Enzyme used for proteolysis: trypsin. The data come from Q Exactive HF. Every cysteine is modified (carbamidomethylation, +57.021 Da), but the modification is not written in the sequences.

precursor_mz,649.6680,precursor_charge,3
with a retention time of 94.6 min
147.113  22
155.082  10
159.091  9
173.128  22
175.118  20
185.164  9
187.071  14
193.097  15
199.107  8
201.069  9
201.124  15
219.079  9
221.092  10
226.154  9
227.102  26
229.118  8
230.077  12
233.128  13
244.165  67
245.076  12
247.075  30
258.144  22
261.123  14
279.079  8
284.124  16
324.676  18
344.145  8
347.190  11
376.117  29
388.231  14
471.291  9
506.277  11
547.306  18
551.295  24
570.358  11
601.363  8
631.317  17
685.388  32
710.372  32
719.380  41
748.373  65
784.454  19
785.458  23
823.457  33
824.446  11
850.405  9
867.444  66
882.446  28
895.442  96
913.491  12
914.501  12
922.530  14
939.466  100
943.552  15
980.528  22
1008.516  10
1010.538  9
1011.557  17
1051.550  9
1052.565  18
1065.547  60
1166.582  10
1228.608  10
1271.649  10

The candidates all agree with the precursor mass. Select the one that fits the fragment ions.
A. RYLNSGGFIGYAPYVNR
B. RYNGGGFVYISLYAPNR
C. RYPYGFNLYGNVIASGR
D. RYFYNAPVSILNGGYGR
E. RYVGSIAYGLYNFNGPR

Option: A; peptide: RYLNSGGFIGYAPYVNR. b and y ions matched: 12 for A, 1 for B, 1 for C, 1 for D and 1 for E.

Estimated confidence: 0.99
Marked peaks:
m/z 175.118: y1
m/z 324.676: y5^2
m/z 388.231: y3
m/z 551.295: y4
m/z 631.317: y5-NH3
m/z 719.380: y6
m/z 748.373: b7
m/z 867.444: a8
m/z 882.446: y7
m/z 895.442: b8
m/z 939.466: y8
m/z 980.528: a9
m/z 1008.516: b9
m/z 1065.547: b10
m/z 1228.608: b11